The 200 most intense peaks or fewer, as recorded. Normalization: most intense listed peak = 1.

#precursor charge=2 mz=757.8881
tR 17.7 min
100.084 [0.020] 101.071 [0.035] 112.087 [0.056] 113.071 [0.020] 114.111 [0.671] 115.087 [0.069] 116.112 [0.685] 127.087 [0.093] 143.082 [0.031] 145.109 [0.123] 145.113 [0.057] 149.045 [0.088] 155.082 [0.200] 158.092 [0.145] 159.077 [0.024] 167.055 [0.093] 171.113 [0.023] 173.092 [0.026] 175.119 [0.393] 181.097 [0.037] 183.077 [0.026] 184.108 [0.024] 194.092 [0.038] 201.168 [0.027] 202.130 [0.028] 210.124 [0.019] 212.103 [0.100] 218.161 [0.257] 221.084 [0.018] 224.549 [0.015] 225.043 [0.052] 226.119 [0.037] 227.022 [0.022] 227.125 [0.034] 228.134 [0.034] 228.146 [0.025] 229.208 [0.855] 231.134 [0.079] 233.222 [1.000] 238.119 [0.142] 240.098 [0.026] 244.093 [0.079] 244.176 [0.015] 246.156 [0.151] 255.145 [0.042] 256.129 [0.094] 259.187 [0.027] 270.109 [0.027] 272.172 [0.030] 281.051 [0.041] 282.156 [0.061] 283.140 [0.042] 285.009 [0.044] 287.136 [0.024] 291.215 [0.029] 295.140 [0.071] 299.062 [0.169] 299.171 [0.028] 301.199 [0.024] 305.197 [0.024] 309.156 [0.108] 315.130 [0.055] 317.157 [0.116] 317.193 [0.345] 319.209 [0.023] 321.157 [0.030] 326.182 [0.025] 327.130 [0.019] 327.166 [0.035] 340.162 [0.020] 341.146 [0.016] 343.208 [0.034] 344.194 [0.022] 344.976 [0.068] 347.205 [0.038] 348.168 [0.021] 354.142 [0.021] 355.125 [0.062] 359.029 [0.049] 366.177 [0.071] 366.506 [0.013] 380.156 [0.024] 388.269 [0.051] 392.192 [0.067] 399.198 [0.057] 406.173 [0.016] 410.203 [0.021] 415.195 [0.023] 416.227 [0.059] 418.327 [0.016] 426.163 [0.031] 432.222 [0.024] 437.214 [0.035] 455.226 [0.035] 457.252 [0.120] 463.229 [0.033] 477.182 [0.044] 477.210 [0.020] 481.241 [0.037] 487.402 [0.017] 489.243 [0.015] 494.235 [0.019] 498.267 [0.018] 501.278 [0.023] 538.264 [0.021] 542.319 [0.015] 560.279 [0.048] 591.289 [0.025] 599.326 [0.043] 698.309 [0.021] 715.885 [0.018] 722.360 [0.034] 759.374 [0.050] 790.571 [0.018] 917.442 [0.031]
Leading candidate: [iTRAQ4plex]-TTPGPGTAQAGDAAR (very strong)
PTMs: an iTRAQ 4-plex tag on the N-terminus; Molecular formula: C59[13C]3H103N20[15N]O23; Bonds covered: 9 of 14; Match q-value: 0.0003; Precursor neutral mass: 1513.762 Da; Order not shown by the fragments: P3-G4, G6-Q9
Peak assignments: reporter = 116.112 | reporter = 114.111 | y1 = 175.119 | y3 = 317.193 | a1 = 218.161 | b1 = 246.156 | y1-NH3 = 158.092 | int. TPG-H2O = 238.119 | whole tag = 145.109 | int. PGPG = 309.156 | int. GPG = 212.103 | int. TPG = 256.129 | int. AGD = 244.093 | imm(R-NH3) = 112.087 | int. AGDA = 315.130 | y6 = 560.279 | b2 = 347.205 | int. PGPGTA = 481.241 | imm(Q) = 101.071 | int. PGTAQ = 455.226 | int. PGTA = 327.166 | y10 = 917.442 | y2-H2O = 228.146 | y4 = 432.222 | b4 = 501.278 | y4-NH3 = 415.195 | a2 = 319.209 | int. PGPGT = 410.203 | y5 = 489.243

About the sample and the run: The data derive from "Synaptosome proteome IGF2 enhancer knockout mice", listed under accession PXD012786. Sample origin: Mus musculus. The sample: strain: 129S1 background; material: striatal synaptosomes; itraq channels: wild type and Igf2 enhancer knockout striatum pools. Enzyme used for proteolysis: trypsin. The measurements were made on Q Exactive.